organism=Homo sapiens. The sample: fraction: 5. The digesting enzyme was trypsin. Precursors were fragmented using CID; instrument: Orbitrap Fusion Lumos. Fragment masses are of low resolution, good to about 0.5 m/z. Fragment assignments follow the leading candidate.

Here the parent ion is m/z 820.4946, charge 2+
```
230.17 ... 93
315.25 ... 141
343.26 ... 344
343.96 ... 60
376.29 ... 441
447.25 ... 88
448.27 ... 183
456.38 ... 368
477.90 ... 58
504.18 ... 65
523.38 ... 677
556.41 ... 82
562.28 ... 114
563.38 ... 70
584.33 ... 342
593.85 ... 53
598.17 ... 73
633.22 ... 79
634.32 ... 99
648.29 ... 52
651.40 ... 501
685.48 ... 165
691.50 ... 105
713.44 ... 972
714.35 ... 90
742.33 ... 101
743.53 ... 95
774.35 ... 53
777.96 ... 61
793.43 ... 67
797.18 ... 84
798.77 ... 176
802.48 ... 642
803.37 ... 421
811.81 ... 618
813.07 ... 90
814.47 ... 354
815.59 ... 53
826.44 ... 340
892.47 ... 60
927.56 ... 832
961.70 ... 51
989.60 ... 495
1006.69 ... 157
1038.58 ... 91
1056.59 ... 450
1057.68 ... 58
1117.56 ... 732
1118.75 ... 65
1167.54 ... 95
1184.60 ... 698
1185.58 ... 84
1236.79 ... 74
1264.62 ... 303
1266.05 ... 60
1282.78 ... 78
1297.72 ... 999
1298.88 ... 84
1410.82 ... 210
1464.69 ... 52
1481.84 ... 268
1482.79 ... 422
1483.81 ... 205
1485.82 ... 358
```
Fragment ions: 376.29 (y1), 523.38 (y2), 651.40 (y3), 814.47 (y4), 927.56 (y5), 1056.59 (y6), 1184.60 (y7), 1297.72 (y8), 343.26 (b1), 456.38 (b2), 584.33 (b3), 713.44 (b4), 826.44 (b5), 989.60 (b6), 1117.56 (b7), 1264.62 (b8), 634.32 (y3-NH3), 1038.58 (y6-H2O), 1167.54 (y7-NH3), 315.25 (a1), 556.41 (a3), 685.48 (a4), 961.70 (a6), 1236.79 (a8), 811.81 (prec-H2O++), 714.35 (b4 isotope), 815.59 (y4 isotope), 1057.68 (y6 isotope), 1118.75 (b7 isotope), 1185.58 (y7 isotope), 1298.88 (y8 isotope)
Candidate peptides:
- [TMT6plex]-ILQELYQFK[TMT6plex] | 0.99
Molecular formula: C73[13C]8H128N14[15N]2O19 | Calculated monoisotopic mass: 1638.9751 Da | Mass error: -0.3 ppm | Matched intensity: 69% | Cleavages seen: 8 of 8 | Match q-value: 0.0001 | Species: Homo sapiens | Observed mass: 1638.975 Da | Order not fixed by the main ion series: none